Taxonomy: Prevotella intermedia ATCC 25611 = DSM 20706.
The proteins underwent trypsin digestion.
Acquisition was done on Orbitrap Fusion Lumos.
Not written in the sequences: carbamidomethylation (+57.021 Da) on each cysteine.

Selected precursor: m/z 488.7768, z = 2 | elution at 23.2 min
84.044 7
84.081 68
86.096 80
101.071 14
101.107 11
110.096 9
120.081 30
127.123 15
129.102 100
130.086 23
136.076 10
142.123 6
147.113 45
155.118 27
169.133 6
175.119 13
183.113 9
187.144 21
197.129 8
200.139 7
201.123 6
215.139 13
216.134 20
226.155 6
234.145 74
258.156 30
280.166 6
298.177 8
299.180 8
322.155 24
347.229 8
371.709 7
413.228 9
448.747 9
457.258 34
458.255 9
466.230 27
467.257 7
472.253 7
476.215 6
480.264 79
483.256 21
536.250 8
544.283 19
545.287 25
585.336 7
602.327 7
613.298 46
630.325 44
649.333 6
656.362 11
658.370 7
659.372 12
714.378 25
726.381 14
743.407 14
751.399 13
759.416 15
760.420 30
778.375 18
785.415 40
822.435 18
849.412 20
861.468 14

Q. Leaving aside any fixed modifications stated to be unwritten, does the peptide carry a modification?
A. Yes; an acetaldehyde adduct on the N-terminus.

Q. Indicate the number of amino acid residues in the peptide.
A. 8 residues in total.

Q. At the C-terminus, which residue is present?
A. Lysine (K)

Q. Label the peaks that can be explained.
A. y1 = 147.113 | y2 = 234.145 | y3 = 347.229 | y6 = 751.399 | y7 = 822.435 | b1 = 155.118 | b2 = 226.155 | b4 = 483.256 | b5 = 630.325 | b6 = 743.407 | y1-H2O = 129.102 | y1-NH3 = 130.086 | y2-H2O = 216.134 | b4-NH3 = 466.230 | b5-NH3 = 613.298 | b6-NH3 = 726.381 | a1 = 127.123 | a5 = 602.327 | p-NH3^2 = 480.264 | int. IS-H2O = 183.113 | int. IS = 201.123 | int. AEQF = 476.215 | imm(E-H2O) = 84.044 | imm(K-NH3) = 84.081 | imm(L/I) = 86.096 | imm(Q) = 101.071 | imm(K) = 101.107 | imm(F) = 120.081

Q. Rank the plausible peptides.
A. {"(+26)-KAEQFISK": 0.90}

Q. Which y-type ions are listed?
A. y1, y2, y3, y6 and y7.

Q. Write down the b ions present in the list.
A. b1, b2, b4, b5 and b6.

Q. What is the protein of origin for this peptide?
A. Peptidylprolyl isomerase (CUC04_10135, A0A2G9ID54), residues 590 to 597 (not unique: other genes encoding it, 12).

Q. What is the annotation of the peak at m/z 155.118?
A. Ion: b1. m/z: 155.118. Corresponds to the first residue (K), charge 1+.